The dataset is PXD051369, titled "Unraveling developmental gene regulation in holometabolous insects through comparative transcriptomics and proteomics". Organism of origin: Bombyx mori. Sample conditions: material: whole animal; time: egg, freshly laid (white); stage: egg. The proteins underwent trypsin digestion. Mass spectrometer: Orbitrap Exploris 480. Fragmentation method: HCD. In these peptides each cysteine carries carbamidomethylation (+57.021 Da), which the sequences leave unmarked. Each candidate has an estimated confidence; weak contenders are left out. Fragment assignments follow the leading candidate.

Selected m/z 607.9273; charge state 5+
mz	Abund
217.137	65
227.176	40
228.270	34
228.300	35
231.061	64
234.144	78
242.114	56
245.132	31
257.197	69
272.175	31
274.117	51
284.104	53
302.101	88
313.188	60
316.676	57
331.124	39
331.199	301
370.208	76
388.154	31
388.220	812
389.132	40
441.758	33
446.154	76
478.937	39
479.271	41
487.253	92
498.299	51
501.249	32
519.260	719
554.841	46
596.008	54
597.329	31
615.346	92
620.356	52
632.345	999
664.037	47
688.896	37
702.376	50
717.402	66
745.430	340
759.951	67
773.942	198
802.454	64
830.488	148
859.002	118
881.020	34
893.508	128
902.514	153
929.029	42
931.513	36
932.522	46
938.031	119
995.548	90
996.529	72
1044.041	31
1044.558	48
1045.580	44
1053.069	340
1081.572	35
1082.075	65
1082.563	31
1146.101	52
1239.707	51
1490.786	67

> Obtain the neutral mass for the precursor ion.
The m/z less the proton mass (1.00728), all multiplied by 5, is 3034.600 Da.

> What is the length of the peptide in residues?
The peptide is 28 residues long.

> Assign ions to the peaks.
y2: 234.144
y3: 331.199
y4: 388.220
y5: 519.260
y6: 632.345
y6++: 316.676
y7: 745.430
y8: 931.513
b2: 231.061
b4: 487.253
b5: 615.346
b8++: 441.758
b9++: 498.299
b10++: 554.841
b11: 1239.707
b11++: 620.356
b12++: 688.896
b13++: 717.402
b14++: 773.942
b15++: 830.488
b16++: 859.002
b17++: 902.514
b18++: 938.031
b19++: 995.548
b19+++: 664.037
b20++: 1053.069
b20+++: 702.376
b21++: 1146.101
y3-H2O: 313.188
y4-H2O: 370.208
y5-H2O: 501.249
b17-H2O++: 893.508
b18-H2O++: 929.029
b20-NH3++: 1044.558
int(LM-CO): 217.137
int(LL): 227.176
int(GPS): 242.114
int(LM): 245.132
int(KK): 257.197
int(ADD): 302.101
int(GSAD): 331.124
int(SADD): 389.132

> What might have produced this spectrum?
* DDKKKPVALLMHGLLGSADDWLLMGPSK [very strong]

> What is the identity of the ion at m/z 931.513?
m/z 931.513 corresponds to y8, i.e. the last 8 residues (WLLMGPSK), charge 1+.

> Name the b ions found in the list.
b2, b4, b5, b8, b9, b10, b11, b12, b13, b14, b15, b16, b17, b18, b19, b20 and b21.

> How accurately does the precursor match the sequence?
Calculated m/z: 607.9270; error: +0.6 ppm.

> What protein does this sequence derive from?
Egg-specific protein (693022, Q17219), residues 229 to 256.